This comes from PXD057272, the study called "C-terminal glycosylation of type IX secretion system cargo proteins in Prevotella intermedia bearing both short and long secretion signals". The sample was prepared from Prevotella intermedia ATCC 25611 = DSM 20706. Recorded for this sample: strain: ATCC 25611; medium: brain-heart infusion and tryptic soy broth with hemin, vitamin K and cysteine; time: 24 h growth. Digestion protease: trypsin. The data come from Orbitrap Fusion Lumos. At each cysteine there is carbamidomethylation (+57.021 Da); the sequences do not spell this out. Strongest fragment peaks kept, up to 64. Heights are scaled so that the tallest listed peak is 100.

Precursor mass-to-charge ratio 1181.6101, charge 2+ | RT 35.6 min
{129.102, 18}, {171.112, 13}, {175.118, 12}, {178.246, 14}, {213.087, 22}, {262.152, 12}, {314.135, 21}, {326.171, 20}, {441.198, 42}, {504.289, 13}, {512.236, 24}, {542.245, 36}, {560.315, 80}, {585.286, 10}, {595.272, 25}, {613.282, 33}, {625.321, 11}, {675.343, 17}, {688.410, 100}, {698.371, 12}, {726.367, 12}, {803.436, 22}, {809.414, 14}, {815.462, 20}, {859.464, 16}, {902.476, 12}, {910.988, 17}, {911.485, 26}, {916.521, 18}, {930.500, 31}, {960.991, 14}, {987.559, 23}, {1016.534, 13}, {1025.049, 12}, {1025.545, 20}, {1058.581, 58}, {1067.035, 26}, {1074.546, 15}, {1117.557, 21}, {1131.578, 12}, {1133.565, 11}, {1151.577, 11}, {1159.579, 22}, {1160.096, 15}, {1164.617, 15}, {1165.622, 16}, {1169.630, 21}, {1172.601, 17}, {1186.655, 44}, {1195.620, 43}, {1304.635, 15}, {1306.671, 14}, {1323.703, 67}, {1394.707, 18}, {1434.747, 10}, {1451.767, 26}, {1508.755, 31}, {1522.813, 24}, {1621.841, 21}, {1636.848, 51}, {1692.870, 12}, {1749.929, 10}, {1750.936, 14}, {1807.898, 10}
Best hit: no peptide assigned
Precursor neutral mass: 2361.206 Da